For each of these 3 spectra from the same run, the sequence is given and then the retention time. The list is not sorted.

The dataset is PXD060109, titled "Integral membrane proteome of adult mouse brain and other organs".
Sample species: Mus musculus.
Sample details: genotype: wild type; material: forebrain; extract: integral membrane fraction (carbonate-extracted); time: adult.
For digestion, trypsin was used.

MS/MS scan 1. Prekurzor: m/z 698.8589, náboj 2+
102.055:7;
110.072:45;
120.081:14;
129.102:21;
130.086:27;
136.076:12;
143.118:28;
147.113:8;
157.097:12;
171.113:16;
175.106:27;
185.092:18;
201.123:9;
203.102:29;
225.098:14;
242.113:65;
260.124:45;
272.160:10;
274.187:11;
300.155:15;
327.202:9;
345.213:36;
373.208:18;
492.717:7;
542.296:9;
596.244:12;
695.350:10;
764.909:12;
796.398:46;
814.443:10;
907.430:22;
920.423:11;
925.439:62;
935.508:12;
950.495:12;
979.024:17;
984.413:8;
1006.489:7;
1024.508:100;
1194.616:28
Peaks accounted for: imm(E) = 102.055, imm(H) = 110.072, imm(F) = 120.081, y1-H2O = 129.102, y1-NH3 = 130.086, int. GI-CO = 143.118, y1 = 147.113, int. GI = 171.113, a2 = 175.106, b2-H2O = 185.092, b2 = 203.102, b3-H2O = 242.113, b3 = 260.124, int. TGI = 272.160, a4 = 345.213, b4 = 373.208, y4 = 542.296, y5 = 695.350, y6 = 796.398, y7-H2O = 907.430, y7 = 925.439, y8-H2O = 1006.489, y8 = 1024.508, y10 = 1194.616
First choice: TTGIVETH[+15.9949]FTFK
Estimated confidence: probable, 90%
Eluted at 97.2 min

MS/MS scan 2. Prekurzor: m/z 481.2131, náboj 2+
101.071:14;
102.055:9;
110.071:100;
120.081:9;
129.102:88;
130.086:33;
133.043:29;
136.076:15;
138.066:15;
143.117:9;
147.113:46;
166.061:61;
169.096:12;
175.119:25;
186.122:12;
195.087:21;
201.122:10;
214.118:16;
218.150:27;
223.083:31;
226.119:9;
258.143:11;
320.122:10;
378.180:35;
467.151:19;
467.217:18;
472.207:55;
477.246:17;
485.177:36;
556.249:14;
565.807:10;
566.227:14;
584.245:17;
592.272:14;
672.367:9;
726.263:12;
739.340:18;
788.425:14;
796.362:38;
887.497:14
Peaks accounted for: imm(H) = 110.071, imm(F) = 120.081, y1-H2O = 129.102, y1-NH3 = 130.086, imm(C(cam)) = 133.043, a1 = 138.066, y1 = 147.113, b1 = 166.061, a2 = 195.087, y2-NH3 = 201.122, y2 = 218.150, b2 = 223.083, int. GFD = 320.122, y3 = 378.180, precursor-H2O(2+) = 472.207, y4 = 477.246, b4 = 485.177, a5 = 556.249, b5 = 584.245, y5 = 592.272, b6-H2O = 726.263, y6 = 739.340, y7 = 796.362
First choice: [+27.9949]-HGFDVC[+57.0215]AK
Estimated confidence: probable, 90%
Eluted at 51.7 min

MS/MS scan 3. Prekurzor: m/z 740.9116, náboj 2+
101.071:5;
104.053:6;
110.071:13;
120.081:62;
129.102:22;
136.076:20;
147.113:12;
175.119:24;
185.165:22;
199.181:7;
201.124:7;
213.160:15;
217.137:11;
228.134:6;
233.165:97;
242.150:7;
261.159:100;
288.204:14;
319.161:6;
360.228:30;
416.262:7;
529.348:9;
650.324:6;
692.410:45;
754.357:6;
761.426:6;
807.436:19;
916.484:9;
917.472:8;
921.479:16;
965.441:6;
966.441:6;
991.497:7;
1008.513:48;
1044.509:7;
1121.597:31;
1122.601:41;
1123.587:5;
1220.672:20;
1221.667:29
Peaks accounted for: imm(Q) = 101.071, imm(F) = 120.081, imm(Y) = 136.076, y1 = 175.119, int. IV-CO = 185.165, int. LS = 201.124, int. IV = 213.160, a2 = 233.165, int. LQ = 242.150, b2 = 261.159, y2 = 288.204, b3 = 360.228, y3 = 416.262, y4 = 529.348, y5 = 692.410, y6 = 807.436, y7 = 921.479, y8 = 1008.513, y9 = 1121.597, y9 isotope = 1122.601, y10 = 1220.672, y10 isotope = 1221.667
First choice: FIVLSNN[+0.9840]YLQIR
Estimated confidence: confident, 99%
Eluted at 121.0 min